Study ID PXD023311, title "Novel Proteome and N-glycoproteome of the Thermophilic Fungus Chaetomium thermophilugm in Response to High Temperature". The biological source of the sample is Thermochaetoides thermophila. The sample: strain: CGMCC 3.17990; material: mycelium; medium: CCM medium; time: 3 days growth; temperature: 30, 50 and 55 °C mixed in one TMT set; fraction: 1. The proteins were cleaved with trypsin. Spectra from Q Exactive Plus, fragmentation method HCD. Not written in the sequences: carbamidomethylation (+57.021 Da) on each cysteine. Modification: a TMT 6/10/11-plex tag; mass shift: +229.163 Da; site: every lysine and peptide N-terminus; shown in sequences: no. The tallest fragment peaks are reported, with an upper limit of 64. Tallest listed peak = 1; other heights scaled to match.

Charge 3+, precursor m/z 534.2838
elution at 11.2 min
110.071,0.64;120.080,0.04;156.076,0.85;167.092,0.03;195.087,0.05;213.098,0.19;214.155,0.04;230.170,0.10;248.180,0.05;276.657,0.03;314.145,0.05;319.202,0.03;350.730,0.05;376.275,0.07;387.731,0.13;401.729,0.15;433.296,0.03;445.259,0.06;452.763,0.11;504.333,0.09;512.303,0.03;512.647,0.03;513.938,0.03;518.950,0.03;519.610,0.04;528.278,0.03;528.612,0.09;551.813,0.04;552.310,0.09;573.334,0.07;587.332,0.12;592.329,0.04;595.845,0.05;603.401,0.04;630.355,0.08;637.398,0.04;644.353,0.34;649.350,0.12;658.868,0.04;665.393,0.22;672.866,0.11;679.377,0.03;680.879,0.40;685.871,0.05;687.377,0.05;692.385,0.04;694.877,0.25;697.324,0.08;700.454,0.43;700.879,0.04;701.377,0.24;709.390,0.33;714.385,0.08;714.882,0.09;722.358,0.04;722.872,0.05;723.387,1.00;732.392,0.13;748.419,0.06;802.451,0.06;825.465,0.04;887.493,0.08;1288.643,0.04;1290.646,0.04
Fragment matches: 156.076 [y1] | 213.098 [y2] | 314.145 [y3] | 697.324 [y7] | 445.259 [b3] | 592.329 [b4] | 649.350 [b5] | 748.419 [b6] | 452.763 [b7++] | 551.813 [b9++] | 587.332 [b10++] | 644.353 [b11++] | 694.877 [b12++] | 723.387 [b13++] | 195.087 [y2-H2O] | 887.493 [b7-NH3] | 685.871 [b12-H2O++] | 714.385 [b13-H2O++] | 528.278 [parent-H2O+++] | 528.612 [parent-NH3+++] | 110.071 [imm. H] | 120.080 [imm. F] | 230.170 [tag ion] | 714.882 [b13-H2O++ isotope]
Likeliest peptide: GTGFGVRPTANTGH
Estimated confidence: 99%
Other contenders: none close
Matched intensity: 56% | Bonds covered: 10 of 13 | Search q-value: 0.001 | Peptide ends: one end was not made by the enzyme | Order not shown by the fragments: G1-G3, P8-T9